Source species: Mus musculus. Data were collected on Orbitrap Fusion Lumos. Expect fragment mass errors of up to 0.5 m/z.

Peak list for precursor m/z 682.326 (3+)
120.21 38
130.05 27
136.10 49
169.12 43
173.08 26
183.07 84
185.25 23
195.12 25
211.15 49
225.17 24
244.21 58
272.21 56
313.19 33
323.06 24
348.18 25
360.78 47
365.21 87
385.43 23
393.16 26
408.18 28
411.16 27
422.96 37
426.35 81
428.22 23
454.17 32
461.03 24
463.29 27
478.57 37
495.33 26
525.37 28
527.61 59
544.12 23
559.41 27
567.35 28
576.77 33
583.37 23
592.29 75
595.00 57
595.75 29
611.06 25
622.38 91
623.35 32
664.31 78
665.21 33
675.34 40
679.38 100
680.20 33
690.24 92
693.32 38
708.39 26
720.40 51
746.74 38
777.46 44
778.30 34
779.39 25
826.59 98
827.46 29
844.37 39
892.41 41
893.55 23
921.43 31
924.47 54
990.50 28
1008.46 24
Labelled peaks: 120.21 = imm(F); 130.05 = y1-NH3; 211.15 = b2; 244.21 = y2; 313.19 = y3-H3PO4; 393.16 = y3-H2O; 411.16 = y3; 426.35 = y4-H3PO4; 525.37 = y5-H3PO4; 622.38 = y6-H3PO4; 623.35 = y5; 675.34 = b6-H2O; 693.32 = b6; 708.39 = b7-H3PO4; 720.40 = y6; 777.46 = y7; 892.41 = b16-H2O²⁺; 921.43 = b8; 924.47 = y8; 990.50 = b9-H2O; 1008.46 = b9
Best match: LPS[+79.9663]ISDLDSIFGPVLS[+79.9663]PK
ID confidence: likely, 70%
Other candidates: LPSIS[+79.9663]DLDSIFGPVLS[+79.9663]PK, unlikely, 30%
The site of the modification is ambiguous.
Protein match: SH3-containing GRB2-like protein 3-interacting protein 1 (Sgip1, Q8VD37) | Residues: 285-302 | Measured neutral mass: 2043.956 Da